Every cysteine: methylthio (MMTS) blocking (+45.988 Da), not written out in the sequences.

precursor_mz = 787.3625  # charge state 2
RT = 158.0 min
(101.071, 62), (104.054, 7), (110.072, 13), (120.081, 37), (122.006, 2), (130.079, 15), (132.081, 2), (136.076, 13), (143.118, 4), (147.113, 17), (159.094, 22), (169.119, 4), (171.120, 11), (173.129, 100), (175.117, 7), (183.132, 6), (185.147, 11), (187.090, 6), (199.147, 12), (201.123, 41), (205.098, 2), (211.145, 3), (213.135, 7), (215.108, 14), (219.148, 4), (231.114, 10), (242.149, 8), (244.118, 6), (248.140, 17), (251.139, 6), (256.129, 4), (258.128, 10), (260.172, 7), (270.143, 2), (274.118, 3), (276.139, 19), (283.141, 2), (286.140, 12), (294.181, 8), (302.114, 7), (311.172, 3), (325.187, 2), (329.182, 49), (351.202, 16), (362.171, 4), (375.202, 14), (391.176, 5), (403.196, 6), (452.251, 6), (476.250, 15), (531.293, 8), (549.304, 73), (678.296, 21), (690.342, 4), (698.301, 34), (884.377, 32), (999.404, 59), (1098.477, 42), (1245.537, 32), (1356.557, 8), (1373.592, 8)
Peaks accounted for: [(147.113, "y(1) +K"), (294.181, "y(2) +F"), (351.202, "y(3) +G"), (452.251, "y(4) +T"), (549.304, "y(5) +P"), (698.301, "y(6) +C"), (884.377, "y(7) +W"), (999.404, "y(8) +D"), (1098.477, "y(9) +V"), (1245.537, "y(10) +F"), (1373.592, "y(11) +Q"), (201.123, "b(2) +SI"), (329.182, "b(3) +Q"), (476.250, "b(4) +F"), (690.342, "b(6) +VD"), (531.293, "y(5)-H2O"), (678.296, "y(11)-H2O²⁺"), (311.172, "b(3)-H2O"), (173.129, "a(2)"), (205.098, "int(GF)"), (242.149, "int(IQ)"), (256.129, "int(PTG)"), (274.118, "int(DW-CO)"), (302.114, "int(DW)"), (362.171, "int(FVD)"), (375.202, "int(QFV)"), (403.196, "int(PTGF)"), (101.071, "immonium Q"), (120.081, "immonium F"), (159.094, "immonium W")]
Proposed sequence: SIQFVDWCPTGFK (likely, 65%); or SLQFVDWCPTGFK (long shot, 35%)
Leucine and isoleucine cannot be told apart here.

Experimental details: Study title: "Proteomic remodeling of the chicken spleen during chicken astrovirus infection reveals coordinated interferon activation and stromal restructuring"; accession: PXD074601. Source organism: Gallus gallus. Conditions of this sample: strain: specific-pathogen-free White Leghorn; material: spleen; time: 4 days post-infection. Digestion was done with trypsin. Acquisition was done on Q Exactive.